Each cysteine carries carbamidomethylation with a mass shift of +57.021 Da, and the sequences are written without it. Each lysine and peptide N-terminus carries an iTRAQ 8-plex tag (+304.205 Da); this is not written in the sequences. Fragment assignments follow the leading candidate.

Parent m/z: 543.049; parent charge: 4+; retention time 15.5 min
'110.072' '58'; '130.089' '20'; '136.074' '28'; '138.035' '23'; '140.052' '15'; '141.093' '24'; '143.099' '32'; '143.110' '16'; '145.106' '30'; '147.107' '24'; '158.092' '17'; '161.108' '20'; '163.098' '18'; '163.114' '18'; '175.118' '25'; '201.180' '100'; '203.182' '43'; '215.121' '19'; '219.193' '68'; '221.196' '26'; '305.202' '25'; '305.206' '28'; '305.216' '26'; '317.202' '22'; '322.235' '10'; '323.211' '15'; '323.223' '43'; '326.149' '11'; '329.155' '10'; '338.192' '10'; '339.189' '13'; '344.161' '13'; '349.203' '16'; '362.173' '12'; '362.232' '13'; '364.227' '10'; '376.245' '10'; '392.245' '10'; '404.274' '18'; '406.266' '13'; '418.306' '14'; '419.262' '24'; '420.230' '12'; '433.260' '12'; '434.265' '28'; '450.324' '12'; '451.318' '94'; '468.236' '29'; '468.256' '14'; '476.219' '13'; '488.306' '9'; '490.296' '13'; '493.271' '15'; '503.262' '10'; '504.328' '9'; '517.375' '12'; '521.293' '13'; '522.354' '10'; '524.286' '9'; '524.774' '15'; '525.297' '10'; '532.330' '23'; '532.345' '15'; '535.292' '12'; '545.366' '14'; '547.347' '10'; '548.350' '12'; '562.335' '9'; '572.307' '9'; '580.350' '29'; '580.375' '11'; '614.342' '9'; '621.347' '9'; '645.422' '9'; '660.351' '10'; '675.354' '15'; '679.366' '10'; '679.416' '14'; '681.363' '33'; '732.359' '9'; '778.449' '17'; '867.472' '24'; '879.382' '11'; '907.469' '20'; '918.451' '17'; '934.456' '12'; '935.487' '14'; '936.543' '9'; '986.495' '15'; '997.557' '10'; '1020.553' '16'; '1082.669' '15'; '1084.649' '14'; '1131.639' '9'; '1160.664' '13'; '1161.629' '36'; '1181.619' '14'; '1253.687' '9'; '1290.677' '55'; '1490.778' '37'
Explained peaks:
451.318: y1 +K
580.350: y2 +E
679.416: y3 +V
392.245: b1 +S
521.293: b2 +E
935.487: b5 +REE
468.236: b5(2+)
524.774: b6(2+) +I
1161.629: b7 +L
1290.677: b8 +E
681.363: b9(2+) +A
1490.778: b10 +E
660.351: b3-NH3
918.451: b5-NH3
First choice: SEREEILEAEVEK, probability 99%
Modifications: only the fixed ones | Calculated mass: 2168.1786 Da | Explained intensity: 21% | Bonds covered: 10 of 12 | Protein match: non-specific serine/threonine protein kinase (Ahy_A07g036011, A0A445CF07) | Residues whose order the peaks leave open: R3-E5

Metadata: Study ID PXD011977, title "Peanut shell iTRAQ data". The sample is from Arachis hypogaea. The sample: run type: fraction series; material: shell; extract: high-pH reversed-phase peptide fraction; itraq channels: mixed treatment conditions. Digestion enzyme: trypsin. Source instrument: TripleTOF 5600.